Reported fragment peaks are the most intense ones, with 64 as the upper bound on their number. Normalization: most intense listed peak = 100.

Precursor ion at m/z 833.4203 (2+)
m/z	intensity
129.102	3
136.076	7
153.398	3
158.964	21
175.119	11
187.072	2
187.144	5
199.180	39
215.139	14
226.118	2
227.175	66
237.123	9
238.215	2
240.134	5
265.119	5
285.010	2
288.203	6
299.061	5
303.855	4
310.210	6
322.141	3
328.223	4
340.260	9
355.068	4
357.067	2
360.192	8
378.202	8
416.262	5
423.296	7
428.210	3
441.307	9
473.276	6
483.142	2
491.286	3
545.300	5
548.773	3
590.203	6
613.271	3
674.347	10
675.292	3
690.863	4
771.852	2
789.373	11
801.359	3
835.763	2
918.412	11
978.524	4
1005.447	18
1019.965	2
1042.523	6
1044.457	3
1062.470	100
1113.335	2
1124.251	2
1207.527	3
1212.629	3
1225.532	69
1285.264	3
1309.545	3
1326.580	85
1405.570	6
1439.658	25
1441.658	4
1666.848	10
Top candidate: ILITYGSEDEEQIR
ID confidence: 99%
Not ruled out: none
Mods: none; Calculated mass: 1664.8257 Da; Matched intensity: 81%; Bonds covered: 12 of 13; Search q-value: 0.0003
Explained peaks:
* 136.076 = immonium Y
* 175.119 = y1
* 187.144 = int. IT-28
* 199.180 = a2
* 215.139 = int. IT
* 227.175 = b2
* 237.123 = int. TY-28
* 265.119 = int. TY
* 288.203 = y2
* 310.210 = int. LIT-18
* 322.141 = int. TYG
* 328.223 = int. LIT
* 340.260 = b3
* 360.192 = int. ITY-18
* 378.202 = int. ITY
* 416.262 = y3
* 423.296 = b4-18
* 441.307 = b4
* 491.286 = int. LITY
* 545.300 = y4
* 613.271 = y10(2+)
* 674.347 = y5
* 789.373 = y6
* 918.412 = y7
* 1005.447 = y8
* 1044.457 = y9-18
* 1062.470 = y9
* 1207.527 = y10-18
* 1225.532 = y10
* 1309.545 = y11-17
* 1326.580 = y11
* 1439.658 = y12

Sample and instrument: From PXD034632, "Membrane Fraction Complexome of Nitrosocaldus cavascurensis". The biological source of the sample is Candidatus Nitrosocaldus cavascurensis. Sample conditions: material: cell membrane fraction; medium: freshwater medium with 1 mM ammonium chloride and 1 mM pyruvate; setting: bioreactor batch culture at 68 °C, pH 7.0; extract: n-dodecyl-beta-D-maltoside solubilized membrane proteins, blue-native PAGE gel bands. The enzyme used for digestion was trypsin. Measured on Q Exactive HF. The peak lists were processed by MaxQuant, which moves fragments of known charge to their 1+ m/z.